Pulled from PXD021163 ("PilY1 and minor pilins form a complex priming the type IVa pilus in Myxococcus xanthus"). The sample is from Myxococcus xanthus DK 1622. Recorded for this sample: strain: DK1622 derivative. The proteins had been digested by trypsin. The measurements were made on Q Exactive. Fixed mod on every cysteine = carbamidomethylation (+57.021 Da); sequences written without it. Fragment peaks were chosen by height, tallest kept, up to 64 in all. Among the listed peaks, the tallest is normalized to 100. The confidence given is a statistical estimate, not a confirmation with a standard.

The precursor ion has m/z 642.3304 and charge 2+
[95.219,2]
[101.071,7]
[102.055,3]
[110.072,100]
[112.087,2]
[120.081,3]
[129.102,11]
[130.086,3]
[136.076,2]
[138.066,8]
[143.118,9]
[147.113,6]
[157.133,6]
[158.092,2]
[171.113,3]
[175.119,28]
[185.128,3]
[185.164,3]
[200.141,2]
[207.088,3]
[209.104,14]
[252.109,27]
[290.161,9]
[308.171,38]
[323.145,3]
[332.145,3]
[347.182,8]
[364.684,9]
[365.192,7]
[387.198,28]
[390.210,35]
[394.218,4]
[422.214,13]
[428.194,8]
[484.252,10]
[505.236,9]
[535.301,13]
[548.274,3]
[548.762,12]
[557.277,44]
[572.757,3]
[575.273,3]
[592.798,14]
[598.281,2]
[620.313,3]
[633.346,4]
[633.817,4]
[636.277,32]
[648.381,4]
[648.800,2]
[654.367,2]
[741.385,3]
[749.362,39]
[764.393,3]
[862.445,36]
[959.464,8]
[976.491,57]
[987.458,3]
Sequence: VAHNLIMDSQR [0.99]
Mods: none; Elemental formula: C53H90N18O17S; Calculated monoisotopic mass: 1282.6452 Da; Matched intensity: 79%; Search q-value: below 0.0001; Protein's organism: Myxococcus xanthus; Order taken from the database: S9-Q10
Peak annotations: 101.071 is imm. Q, 110.072 is imm. H, 112.087 is imm. R-NH3, 143.118 is a2, 158.092 is y1-NH3, 171.113 is b2, 175.119 is y1, 209.104 is int. AH, 252.109 is int. HN, 290.161 is b3-H2O, 308.171 is b3, 323.145 is int. AHN, 365.192 is int. HNL, 390.210 is y3, 394.218 is a4, 422.214 is b4, 505.236 is y4, 535.301 is b5, 548.274 is y9-H2O^2, 548.762 is y9-NH3^2, 557.277 is y9^2, 592.798 is y10^2, 633.817 is prec-NH3^2, 636.277 is y5, 648.381 is b6, 749.362 is y6, 862.445 is y7, 959.464 is y8-NH3, 976.491 is y8